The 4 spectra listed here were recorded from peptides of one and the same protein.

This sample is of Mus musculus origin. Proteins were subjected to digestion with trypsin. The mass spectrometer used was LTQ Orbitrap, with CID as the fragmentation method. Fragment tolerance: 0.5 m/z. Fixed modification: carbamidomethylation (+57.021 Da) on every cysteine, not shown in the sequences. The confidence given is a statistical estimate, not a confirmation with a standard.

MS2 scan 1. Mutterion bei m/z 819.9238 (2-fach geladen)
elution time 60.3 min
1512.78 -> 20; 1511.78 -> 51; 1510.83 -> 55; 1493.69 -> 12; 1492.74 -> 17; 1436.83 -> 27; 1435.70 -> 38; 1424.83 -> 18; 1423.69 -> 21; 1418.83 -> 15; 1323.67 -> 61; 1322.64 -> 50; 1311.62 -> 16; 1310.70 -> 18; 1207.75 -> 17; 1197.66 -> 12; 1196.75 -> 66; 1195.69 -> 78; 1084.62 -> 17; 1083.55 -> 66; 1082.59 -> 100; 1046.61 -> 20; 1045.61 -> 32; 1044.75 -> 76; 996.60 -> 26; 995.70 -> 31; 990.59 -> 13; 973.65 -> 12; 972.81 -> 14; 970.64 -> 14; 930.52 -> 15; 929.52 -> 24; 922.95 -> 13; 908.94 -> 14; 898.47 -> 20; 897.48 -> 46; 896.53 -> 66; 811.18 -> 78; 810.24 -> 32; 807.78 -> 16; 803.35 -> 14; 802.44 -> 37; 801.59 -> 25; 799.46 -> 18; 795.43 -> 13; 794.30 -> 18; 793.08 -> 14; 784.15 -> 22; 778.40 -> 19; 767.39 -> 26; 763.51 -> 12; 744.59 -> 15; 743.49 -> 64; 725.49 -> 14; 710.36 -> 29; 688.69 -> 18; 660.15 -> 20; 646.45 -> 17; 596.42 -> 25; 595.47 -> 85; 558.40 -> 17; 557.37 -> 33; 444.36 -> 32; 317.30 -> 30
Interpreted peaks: {"y3+ +IGK": 317.30, "y5+ +YD": 595.47, "y6+ +D": 710.36, "y7+ +W": 896.53, "y8+ +V": 995.70, "y9+ +S": 1082.59, "y10+ +I": 1195.69, "y11+ +D": 1310.70, "y12+ +L": 1423.69, "y13+ +S": 1510.83, "b4+": 444.36, "b5+ +I": 557.37, "b7+ +SV": 743.49, "b8+ +W": 929.52, "b9+ +D": 1044.75, "b10+ +Y": 1207.75, "b11+ +D": 1322.64, "b12+ +I": 1435.70, "b13+ +G": 1492.74, "b7-H2O+": 725.49, "b12-NH3+": 1418.83, "parent-H2O++": 811.18, "y5+ iso1": 596.42, "b7+ iso1": 744.59, "y7+ iso1": 897.48, "b8+ iso1": 930.52, "b9+ iso1": 1045.61, "y9+ iso1": 1083.55, "y10+ iso1": 1196.75, "y11+ iso1": 1311.62, "y12+ iso1": 1424.83, "b12+ iso1": 1436.83, "b13+ iso1": 1493.69, "y13+ iso1": 1511.78}
Proposed sequence: KSLDISVWDYDIGK
Conf.: 99%

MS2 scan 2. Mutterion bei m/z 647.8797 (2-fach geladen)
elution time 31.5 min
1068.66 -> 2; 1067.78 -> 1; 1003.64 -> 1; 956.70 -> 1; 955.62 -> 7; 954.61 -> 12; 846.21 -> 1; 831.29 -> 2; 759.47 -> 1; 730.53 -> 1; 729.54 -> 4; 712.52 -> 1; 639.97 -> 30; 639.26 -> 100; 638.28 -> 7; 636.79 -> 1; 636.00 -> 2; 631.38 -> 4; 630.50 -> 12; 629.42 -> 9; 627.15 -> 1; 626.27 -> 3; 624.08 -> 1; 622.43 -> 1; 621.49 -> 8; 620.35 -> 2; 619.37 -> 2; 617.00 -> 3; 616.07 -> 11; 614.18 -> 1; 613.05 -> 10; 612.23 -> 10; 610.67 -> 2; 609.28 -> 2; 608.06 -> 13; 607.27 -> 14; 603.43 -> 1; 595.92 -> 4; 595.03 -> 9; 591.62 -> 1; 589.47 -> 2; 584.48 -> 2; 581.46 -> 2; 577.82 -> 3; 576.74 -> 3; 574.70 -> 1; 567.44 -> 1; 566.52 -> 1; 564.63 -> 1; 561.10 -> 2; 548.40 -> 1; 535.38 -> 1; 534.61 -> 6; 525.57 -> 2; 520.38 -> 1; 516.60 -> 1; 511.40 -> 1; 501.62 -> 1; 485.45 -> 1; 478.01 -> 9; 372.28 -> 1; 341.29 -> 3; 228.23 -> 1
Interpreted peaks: {"y6+": 729.54, "y8+ +PQ": 954.61, "y8++": 478.01, "y9++ +L": 534.61, "b3+ +QVL": 341.29, "parent-H2O++": 639.26, "y6+ iso1": 730.53, "y8+ iso1": 955.62}
Proposed sequence: QVLPQPM(ox)PIKK
Conf.: 95%

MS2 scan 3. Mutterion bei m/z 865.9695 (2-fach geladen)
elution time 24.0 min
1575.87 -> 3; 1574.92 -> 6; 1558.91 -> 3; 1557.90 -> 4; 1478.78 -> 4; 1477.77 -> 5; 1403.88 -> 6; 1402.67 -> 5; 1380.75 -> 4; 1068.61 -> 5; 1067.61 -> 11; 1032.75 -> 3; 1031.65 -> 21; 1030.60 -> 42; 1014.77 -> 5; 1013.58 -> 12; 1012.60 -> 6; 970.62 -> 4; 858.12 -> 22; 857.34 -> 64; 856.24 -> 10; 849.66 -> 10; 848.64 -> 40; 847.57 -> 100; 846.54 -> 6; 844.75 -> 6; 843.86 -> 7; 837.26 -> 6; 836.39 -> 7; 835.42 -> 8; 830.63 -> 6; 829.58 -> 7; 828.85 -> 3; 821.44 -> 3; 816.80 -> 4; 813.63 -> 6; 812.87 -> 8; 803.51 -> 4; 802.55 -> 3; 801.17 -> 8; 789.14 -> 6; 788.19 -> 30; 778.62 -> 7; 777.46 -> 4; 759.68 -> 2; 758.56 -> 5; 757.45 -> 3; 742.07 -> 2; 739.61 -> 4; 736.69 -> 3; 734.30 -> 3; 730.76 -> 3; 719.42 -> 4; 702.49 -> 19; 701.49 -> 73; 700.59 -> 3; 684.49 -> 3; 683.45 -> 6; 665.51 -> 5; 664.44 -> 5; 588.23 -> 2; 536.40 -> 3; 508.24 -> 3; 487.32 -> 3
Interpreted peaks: {"y5+": 487.32, "y6+ +T": 588.23, "y7+ +L": 701.49, "y10+ +GPD": 970.62, "y11+ +P": 1067.61, "y14+ +GQK": 1380.75, "y15+ +P": 1477.77, "y15++": 739.61, "y16+ +P": 1574.92, "y16++": 788.19, "b5+": 536.40, "b6+ +K": 664.44, "b10+": 1030.60, "b14+": 1402.67, "y7-H2O+": 683.45, "y16-NH3+": 1557.90, "b10-H2O+": 1012.60, "b10-NH3+": 1013.58, "a5+": 508.24, "parent-H2O++": 857.34, "y7+ iso1": 702.49, "b10-NH3+ iso1": 1014.77, "b10+ iso1": 1031.65, "y11+ iso1": 1068.61, "y15+ iso1": 1478.78, "y16-NH3+ iso1": 1558.91, "y16+ iso1": 1575.87}
Proposed sequence: RPPGQKPGPDLTSAPGR
Conf.: 99%

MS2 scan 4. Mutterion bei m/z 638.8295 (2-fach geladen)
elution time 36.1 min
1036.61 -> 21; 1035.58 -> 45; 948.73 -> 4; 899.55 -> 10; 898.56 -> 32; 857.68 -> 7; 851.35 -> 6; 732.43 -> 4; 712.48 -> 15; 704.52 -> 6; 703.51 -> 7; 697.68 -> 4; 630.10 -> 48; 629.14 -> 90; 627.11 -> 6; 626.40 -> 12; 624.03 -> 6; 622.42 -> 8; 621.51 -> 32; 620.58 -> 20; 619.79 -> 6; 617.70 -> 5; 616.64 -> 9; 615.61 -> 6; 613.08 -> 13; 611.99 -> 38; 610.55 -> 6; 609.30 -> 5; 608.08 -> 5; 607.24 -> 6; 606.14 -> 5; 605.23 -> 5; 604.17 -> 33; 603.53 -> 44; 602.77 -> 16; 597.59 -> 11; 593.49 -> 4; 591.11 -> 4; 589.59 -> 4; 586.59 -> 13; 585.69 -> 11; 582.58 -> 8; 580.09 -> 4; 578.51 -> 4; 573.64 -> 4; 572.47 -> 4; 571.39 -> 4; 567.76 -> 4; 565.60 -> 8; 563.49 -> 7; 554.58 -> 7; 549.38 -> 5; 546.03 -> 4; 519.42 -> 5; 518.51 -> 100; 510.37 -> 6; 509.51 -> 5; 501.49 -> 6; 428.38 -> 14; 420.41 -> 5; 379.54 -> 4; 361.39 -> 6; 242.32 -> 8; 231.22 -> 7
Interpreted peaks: {"y3+ +CLK": 420.41, "y4+ +E": 549.38, "y5+ +Y": 712.48, "y6+ +W": 898.56, "y7+ +H": 1035.58, "y7++": 518.51, "y8++ +K": 582.58, "b2+ +LK": 242.32, "b4+ +HW": 565.60, "b6+ +YE": 857.68, "b3-H2O+": 361.39, "y6+ iso1": 899.55, "y7+ iso1": 1036.61}
Proposed sequence: LKHWYECLK
Conf.: 99%

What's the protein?
Rabphilin-3A (Rph3a, P47708).

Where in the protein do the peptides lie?
QVLPQPMPIKK (161-171), RPPGQKPGPDLTSAPGR (207-223), KSLDISVWDYDIGK (620-633), LKHWYECLK (652-660).

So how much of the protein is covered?
The peptides cover 51 of the 681 residues, i.e. 7%.